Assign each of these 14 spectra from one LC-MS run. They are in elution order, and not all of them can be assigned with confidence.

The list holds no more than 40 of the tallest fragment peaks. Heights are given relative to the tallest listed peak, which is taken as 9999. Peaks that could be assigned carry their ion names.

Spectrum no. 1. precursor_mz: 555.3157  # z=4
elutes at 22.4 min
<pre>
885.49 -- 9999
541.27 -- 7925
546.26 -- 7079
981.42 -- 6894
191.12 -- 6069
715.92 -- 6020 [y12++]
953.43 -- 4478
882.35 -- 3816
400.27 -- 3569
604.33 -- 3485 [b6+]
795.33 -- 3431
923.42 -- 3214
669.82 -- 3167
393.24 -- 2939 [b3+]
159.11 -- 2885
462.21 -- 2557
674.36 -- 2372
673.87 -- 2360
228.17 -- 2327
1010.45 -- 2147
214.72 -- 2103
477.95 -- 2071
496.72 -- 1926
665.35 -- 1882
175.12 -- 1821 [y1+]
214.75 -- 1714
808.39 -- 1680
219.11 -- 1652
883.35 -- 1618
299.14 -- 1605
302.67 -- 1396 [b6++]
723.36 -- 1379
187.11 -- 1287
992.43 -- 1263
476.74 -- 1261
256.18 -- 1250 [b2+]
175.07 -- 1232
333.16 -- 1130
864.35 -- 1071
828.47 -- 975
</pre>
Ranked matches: {"VRHPGGPSPQVNHLKRPVSR": "90%"}

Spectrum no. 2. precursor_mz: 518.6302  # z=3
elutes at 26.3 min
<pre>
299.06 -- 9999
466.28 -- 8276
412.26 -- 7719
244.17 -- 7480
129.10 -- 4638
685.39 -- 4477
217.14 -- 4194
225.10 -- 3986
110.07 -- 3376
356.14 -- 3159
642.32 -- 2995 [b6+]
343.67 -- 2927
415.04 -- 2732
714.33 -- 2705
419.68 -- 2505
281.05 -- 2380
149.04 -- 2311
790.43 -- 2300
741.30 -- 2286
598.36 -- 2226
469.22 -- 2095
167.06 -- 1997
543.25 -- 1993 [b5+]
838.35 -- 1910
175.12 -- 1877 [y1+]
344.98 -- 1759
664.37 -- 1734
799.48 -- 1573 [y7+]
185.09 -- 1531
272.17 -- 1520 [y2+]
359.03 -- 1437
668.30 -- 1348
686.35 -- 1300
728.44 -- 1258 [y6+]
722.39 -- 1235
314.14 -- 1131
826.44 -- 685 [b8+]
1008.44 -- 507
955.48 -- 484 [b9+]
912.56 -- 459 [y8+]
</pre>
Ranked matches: {"RAADEVLAEAKKPR": "90%"}
Probable second peptide in the scan: SQHTVDTTSSVPAPK (3+), giving 244.17 (y2+); 412.26 (y4+); 598.36 (y6+); 668.30 (b6+); 685.39 (y7+)

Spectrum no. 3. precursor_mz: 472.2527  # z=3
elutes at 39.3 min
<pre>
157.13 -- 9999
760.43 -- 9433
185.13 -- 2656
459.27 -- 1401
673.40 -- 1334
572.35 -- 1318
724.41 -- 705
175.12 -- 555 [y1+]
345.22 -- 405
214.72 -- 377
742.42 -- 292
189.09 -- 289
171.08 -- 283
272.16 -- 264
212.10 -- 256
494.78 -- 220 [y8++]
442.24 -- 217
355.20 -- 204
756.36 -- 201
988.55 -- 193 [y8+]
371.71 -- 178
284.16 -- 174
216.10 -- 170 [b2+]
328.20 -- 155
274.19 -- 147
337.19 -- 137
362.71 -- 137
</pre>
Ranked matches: {"TNPNPFEVKVNR": "90%"}

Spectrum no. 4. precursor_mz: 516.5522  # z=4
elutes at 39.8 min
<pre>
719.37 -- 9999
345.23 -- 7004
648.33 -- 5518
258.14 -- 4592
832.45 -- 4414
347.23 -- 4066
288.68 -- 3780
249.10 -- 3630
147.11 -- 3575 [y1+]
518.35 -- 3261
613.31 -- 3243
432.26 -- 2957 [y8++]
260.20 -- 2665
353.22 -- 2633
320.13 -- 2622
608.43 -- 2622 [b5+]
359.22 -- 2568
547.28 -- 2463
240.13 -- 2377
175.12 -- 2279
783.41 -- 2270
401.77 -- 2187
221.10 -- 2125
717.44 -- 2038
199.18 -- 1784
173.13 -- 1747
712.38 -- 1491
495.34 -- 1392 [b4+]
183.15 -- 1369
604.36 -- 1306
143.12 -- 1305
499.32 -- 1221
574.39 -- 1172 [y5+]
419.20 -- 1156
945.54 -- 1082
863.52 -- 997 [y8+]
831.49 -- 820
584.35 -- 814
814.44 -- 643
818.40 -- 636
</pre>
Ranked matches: {"KRPLIVFDGSSTSTSIKVK": "90%"}
Probable second peptide in the scan: HGKAPILIATDVASR (3+), giving 175.12 (y1+); 547.28 (y5+); 604.36 (b6+); 648.33 (y6+); 717.44 (b7+); 719.37 (y7+); 832.45 (y8+); 945.54 (y9+)

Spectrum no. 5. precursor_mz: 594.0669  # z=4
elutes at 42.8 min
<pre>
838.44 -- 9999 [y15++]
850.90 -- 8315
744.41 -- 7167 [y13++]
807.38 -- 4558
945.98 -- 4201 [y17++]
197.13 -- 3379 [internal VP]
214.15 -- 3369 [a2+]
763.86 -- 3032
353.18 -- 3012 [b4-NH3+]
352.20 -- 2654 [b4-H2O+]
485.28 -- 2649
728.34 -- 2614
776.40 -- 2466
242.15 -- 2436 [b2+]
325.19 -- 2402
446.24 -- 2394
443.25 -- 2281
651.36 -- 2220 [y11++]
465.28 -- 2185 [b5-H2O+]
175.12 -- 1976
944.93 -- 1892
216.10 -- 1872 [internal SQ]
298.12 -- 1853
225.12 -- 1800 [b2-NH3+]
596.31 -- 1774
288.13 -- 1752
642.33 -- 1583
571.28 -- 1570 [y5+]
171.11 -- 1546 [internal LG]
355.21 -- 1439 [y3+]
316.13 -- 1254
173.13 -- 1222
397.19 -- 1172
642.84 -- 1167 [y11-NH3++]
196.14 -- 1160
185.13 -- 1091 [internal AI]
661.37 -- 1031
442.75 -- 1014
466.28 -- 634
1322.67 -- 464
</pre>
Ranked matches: {"QLGAISQGMSVQLRVPHSEHAK": "90%"}

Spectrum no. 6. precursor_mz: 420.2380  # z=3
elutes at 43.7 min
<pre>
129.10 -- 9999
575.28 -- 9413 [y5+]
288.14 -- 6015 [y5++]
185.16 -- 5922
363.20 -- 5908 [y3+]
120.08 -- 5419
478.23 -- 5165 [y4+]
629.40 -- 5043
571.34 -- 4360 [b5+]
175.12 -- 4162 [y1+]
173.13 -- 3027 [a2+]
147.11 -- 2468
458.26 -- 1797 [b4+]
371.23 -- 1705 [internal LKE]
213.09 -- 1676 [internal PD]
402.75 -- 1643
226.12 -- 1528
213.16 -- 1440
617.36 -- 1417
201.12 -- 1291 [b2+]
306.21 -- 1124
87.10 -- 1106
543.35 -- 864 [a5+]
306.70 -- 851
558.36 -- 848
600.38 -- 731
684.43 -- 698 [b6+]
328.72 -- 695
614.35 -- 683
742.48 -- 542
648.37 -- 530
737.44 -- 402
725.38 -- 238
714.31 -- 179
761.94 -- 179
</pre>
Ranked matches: {"SLKELLPDTSR": "99%"}

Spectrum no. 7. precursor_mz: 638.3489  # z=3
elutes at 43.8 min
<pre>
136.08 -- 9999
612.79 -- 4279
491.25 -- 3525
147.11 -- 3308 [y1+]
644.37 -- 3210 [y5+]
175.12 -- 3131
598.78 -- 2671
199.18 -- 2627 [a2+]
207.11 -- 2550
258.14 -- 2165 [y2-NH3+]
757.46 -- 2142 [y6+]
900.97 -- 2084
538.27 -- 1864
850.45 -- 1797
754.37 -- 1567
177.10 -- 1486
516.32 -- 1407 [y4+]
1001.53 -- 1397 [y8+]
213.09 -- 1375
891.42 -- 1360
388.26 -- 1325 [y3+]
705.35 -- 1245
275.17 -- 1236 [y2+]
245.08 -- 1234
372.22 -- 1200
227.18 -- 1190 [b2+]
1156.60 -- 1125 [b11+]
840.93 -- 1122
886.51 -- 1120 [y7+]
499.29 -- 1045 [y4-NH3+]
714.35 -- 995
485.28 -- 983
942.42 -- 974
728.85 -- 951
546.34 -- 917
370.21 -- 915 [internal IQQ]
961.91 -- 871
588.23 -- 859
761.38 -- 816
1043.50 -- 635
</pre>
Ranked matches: {"ILKQVSGGEDEIQQLQK": "99%"}

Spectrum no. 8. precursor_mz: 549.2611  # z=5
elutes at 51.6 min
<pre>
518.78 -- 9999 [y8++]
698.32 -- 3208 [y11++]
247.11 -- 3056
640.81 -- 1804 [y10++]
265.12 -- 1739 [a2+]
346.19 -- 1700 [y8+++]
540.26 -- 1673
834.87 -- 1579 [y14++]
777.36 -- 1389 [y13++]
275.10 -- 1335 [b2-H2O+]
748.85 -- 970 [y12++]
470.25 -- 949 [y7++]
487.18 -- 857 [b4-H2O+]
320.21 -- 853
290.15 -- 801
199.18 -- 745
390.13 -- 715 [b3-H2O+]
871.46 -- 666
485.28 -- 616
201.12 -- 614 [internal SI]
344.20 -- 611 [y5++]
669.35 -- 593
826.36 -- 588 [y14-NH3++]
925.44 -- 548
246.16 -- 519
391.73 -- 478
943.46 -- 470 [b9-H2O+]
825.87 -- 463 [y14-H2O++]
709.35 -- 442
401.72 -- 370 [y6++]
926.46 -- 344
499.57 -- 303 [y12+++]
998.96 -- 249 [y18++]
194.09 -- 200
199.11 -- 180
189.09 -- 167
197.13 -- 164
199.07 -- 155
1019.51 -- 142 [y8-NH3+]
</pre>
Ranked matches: {"EYDPLKAGSIDGTDEDPHDRAVWR": "90%"}

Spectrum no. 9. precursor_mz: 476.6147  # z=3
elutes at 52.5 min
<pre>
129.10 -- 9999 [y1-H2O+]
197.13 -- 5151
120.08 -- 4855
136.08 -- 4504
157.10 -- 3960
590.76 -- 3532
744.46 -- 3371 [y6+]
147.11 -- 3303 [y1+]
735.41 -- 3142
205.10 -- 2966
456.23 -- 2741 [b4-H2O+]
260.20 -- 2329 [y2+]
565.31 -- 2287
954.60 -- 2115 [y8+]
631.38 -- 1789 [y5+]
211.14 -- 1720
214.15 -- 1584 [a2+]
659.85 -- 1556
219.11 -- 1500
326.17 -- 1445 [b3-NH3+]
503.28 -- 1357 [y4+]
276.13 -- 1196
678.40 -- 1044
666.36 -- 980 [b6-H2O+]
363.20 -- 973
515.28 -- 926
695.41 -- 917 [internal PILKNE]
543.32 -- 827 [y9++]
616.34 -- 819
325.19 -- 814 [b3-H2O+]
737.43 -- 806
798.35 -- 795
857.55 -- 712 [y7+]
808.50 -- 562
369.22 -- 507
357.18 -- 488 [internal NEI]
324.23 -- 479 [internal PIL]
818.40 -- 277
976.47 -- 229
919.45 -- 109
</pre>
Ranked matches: {"QLTMPILKNEIK": "99%"}

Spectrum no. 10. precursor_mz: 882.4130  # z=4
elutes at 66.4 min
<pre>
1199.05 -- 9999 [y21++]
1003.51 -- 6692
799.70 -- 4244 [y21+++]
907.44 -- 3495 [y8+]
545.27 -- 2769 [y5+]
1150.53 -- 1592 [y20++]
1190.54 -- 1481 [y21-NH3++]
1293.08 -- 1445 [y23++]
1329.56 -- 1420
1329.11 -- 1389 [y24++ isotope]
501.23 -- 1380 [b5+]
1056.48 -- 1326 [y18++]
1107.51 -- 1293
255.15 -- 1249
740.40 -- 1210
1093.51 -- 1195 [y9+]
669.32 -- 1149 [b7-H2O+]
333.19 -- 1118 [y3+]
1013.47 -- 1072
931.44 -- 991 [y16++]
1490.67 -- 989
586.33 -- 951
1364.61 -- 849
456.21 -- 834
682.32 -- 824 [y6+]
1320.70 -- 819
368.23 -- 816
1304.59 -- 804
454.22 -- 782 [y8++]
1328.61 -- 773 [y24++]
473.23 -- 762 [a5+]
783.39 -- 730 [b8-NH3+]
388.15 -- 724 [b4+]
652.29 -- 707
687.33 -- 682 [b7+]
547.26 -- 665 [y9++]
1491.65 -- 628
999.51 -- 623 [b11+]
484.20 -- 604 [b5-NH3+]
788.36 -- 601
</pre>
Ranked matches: {"ASDNLSVLAAGMPSTSYSLSSHQEWPQHPDSAR": "90%"}

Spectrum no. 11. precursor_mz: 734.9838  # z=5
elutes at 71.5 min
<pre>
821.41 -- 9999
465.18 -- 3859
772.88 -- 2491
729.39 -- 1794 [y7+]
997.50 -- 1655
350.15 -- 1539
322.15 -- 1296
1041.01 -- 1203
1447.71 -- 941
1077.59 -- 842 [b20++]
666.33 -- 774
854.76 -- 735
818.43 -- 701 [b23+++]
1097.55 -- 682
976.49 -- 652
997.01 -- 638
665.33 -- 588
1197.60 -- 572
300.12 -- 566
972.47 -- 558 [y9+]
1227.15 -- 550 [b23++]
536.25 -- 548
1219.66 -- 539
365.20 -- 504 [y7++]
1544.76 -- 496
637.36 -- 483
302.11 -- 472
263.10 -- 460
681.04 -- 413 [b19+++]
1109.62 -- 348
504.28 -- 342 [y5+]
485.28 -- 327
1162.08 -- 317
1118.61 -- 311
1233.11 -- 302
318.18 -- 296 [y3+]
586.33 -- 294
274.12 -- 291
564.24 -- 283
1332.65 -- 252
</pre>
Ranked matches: {"IKDMLNIPSSASHSLHPVLLPSDVFDQPQSVGNK": "60%"}

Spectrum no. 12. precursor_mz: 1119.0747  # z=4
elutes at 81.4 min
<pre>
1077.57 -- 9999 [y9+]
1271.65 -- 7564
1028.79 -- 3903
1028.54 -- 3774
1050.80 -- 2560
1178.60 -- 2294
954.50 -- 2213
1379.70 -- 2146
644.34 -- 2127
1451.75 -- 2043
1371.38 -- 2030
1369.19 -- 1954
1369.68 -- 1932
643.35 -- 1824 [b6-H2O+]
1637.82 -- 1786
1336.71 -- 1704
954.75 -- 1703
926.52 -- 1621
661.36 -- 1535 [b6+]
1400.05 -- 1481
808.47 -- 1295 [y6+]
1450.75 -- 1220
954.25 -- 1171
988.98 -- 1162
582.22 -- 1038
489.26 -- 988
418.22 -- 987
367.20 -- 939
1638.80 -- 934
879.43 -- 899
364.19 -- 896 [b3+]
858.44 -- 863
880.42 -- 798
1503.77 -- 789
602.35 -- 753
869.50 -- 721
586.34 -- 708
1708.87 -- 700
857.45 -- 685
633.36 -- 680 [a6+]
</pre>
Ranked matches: {"LYSPTVPLAHEYSVESEDRIGTPTHDFLLKPGDLLYFPR": "60%"}

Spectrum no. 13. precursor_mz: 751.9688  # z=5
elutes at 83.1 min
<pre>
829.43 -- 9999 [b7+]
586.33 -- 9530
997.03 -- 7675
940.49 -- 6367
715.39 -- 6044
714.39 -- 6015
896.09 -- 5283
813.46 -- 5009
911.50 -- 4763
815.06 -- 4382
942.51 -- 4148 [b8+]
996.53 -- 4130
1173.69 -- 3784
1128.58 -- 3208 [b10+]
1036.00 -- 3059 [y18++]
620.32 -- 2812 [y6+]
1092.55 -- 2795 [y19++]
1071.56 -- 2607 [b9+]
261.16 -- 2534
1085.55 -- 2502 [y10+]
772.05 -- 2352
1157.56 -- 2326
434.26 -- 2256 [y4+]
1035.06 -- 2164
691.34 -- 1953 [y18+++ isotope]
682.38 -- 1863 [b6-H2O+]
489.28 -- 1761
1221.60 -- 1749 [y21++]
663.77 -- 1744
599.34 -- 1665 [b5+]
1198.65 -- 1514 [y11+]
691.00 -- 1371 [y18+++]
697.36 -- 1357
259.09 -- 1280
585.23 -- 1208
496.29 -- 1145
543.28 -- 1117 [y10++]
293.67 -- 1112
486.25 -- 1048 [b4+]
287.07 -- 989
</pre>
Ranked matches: {"KIEDLTELEGWEELEDNEKEQISQHIADLSSK": "90%"}

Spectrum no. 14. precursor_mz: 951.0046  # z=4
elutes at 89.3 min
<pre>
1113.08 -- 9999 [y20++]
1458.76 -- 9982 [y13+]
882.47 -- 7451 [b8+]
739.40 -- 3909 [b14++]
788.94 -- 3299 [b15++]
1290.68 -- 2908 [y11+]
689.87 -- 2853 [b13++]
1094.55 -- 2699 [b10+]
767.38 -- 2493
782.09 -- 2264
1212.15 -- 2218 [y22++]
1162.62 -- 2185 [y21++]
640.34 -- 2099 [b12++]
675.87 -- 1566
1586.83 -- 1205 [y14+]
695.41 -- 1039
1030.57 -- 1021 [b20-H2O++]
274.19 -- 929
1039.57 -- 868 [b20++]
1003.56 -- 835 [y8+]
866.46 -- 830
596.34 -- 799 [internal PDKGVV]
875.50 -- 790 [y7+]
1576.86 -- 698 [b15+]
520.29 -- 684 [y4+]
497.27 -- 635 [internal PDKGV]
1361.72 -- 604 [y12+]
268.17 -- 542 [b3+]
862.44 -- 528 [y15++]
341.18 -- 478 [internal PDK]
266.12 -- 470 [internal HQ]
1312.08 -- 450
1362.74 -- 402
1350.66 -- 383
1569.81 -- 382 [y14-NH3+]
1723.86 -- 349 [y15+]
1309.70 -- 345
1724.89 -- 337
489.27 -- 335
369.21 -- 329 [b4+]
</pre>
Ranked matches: {"GPLTIREDPDKGVVVPGLSFHQPASAEQLLEMLTR": "90%"}

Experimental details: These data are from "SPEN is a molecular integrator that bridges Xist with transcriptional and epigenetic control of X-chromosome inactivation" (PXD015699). In terms of species, the sample is from Mus musculus. Sample details: material: nuclear extract; extract: GFP-trap immunoprecipitate. Proteins were cut into peptides with trypsin. Mass spectrometer Q Exactive HF-X, fragmentation HCD.